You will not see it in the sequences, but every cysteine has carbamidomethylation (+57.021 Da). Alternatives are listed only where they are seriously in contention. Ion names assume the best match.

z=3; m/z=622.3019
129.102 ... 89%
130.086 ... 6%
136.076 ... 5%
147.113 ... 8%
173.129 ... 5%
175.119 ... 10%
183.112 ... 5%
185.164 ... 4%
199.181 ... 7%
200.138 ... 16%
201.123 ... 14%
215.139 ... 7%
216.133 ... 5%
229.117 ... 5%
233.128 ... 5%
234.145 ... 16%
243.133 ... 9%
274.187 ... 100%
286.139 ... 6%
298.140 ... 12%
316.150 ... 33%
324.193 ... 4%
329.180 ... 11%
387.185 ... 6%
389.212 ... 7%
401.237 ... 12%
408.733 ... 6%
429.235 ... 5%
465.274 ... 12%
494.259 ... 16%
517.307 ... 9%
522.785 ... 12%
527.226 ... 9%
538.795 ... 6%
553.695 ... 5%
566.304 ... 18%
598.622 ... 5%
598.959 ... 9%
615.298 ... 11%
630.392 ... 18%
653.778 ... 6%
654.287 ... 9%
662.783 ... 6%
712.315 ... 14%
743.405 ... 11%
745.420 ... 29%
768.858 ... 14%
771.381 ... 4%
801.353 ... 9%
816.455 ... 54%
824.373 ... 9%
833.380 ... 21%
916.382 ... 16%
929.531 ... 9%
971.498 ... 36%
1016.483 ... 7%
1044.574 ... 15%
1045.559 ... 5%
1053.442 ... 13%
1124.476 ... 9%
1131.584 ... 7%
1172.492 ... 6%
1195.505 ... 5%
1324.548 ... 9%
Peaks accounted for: [(129.102, "y1-H2O+"), (130.086, "y1-NH3+"), (136.076, "Imm-Y"), (147.113, "y1+"), (183.112, "b2-NH3+"), (200.138, "b2+"), (216.133, "y2-H2O+"), (234.145, "y2+"), (329.180, "b3+"), (494.259, "y4+"), (527.226, "y8++"), (598.622, "y15+++"), (598.959, "y15+++ iso1"), (653.778, "y11-H2O++"), (654.287, "y5+"), (662.783, "y11++"), (712.315, "y12++"), (768.858, "y13++"), (801.353, "y6+"), (824.373, "y14-H2O++"), (833.380, "y14++"), (916.382, "y7+"), (1053.442, "y8+"), (1124.476, "y9+"), (1195.505, "y10+"), (1324.548, "y11+")]
Candidate peptides:
* AKELVEAAHDFCPYSK: very strong
Modified residues: only the fixed ones; Backbone bonds with an ion: 14 of 15; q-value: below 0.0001; Observed mass: 1863.884 Da; Order not fixed by the main ion series: P13-Y14
Likely co-fragmented peptide: LSDIADIKDVR (2+), giving y1+ 175.119, b2+ 201.123, y2+ 274.187, b3+ 316.150, y3+ 389.212, b4+ 429.235, y4+ 517.307, b6+ 615.298, y5+ 630.392, y6+ 745.420, y7+ 816.455, y8+ 929.531, b9+ 971.498

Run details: The sample was obtained from Bacillus atrophaeus ATCC 9372. Sample details: strain: ATCC 9372; material: spores; extract: SDS-PAGE single band, trypsin digest. Proteins were cut into peptides with trypsin. Instrument | Q Exactive HF.